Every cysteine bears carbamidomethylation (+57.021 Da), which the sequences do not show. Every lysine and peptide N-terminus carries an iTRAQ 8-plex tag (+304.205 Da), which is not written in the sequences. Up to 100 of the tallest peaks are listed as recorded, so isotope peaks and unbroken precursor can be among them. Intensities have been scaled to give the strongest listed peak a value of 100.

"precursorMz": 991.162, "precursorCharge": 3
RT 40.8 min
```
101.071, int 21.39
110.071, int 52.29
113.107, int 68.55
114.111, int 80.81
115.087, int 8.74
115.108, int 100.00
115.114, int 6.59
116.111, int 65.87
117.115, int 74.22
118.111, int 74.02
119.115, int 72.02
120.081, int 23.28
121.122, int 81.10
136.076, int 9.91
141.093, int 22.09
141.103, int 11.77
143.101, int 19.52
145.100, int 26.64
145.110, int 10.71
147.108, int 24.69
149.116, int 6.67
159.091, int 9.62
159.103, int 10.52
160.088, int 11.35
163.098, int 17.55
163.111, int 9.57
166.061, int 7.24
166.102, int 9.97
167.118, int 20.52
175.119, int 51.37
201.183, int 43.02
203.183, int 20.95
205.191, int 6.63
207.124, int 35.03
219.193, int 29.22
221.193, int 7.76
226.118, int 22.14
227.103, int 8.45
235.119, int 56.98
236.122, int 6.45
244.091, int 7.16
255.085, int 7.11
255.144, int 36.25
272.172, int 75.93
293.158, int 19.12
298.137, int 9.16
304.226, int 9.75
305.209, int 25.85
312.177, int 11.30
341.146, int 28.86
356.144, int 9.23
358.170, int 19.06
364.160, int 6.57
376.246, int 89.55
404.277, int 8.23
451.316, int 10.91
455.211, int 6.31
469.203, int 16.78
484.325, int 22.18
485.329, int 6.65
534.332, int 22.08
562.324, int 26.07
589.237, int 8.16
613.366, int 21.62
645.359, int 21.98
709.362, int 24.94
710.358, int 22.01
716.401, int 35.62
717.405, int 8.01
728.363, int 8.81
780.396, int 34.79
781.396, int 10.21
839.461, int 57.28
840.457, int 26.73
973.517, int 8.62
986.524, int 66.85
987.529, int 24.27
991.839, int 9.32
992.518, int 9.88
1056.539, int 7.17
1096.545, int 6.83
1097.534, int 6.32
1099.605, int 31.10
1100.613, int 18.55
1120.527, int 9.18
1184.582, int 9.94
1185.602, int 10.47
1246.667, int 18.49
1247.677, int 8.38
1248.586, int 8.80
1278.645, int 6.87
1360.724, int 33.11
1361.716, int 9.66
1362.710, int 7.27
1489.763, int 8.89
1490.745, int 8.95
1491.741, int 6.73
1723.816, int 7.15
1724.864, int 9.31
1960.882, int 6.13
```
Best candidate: AWM(ox)APQDQPHENFIFPEEVLPR
Estimated probability: 0.99
Chemical formula: C129[13C]7H199N34[15N]O38S; Calculated mass: 2970.4641 Da; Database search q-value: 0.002; Taxon: Microcystis aeruginosa; Neutral mass: 2970.464 Da; Residues the ladder does not order: P5-D7, P9-H10, P16-E17, V19-L20
Matched peaks: [(175.12, "y(1)"), (272.17, "y(2)"), (484.33, "y(4)"), (613.37, "y(5)"), (839.46, "y(7)"), (986.52, "y(8)"), (1099.61, "y(9)"), (1246.67, "y(10)"), (1360.72, "y(11)"), (1489.76, "y(12)"), (1096.55, "y(18)(2+)"), (376.25, "b(1)"), (562.32, "b(2)"), (709.36, "b(3)"), (780.40, "b(4)"), (1120.53, "b(7)"), (1248.59, "b(8)"), (255.14, "y(2)-NH3"), (645.36, "b(3)-CH4SO"), (716.40, "b(4)-CH4SO"), (1056.54, "b(7)-CH4SO"), (534.33, "a(2)"), (207.12, "PH-CO internal"), (226.12, "PQ internal"), (227.10, "PE internal"), (235.12, "PH internal"), (244.09, "QD internal"), (341.15, "PQD internal"), (356.14, "PEE internal"), (364.16, "PHE internal"), (455.21, "PEEV internal"), (469.20, "PQDQ internal"), (101.07, "immonium Q"), (110.07, "immonium H"), (159.09, "immonium W"), (305.21, "tag ion"), (113.11, "reporter ion"), (114.11, "reporter ion"), (115.11, "reporter ion"), (115.11, "reporter ion"), (116.11, "reporter ion"), (117.12, "reporter ion"), (118.11, "reporter ion"), (119.12, "reporter ion"), (121.12, "reporter ion"), (236.12, "PH internal M+1"), (485.33, "y(4) M+1"), (717.41, "b(4)-CH4SO M+1"), (781.40, "b(4) M+1"), (840.46, "y(7) M+1"), (987.53, "y(8) M+1"), (1100.61, "y(9) M+1"), (1247.68, "y(10) M+1"), (1361.72, "y(11) M+1"), (1362.71, "y(11) M+2")]

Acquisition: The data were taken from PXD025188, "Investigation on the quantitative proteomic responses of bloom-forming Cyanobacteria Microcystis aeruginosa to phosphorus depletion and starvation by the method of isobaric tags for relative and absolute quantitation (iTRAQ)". Sample organism: Microcystis aeruginosa. Sample conditions: strain: FACHB-905; material: cells; medium: BG-11 with varied phosphorus; time: 7 days; mixed conditions: phosphorus 5.4 mg/L (2 replicates), 0.054 mg/L (3 replicates), 0 mg/L (3 replicates); fraction: SCX fraction 8. Proteins were cut into peptides with trypsin. The measurements used Q Exactive HF as the mass spectrometer and HCD for fragmentation.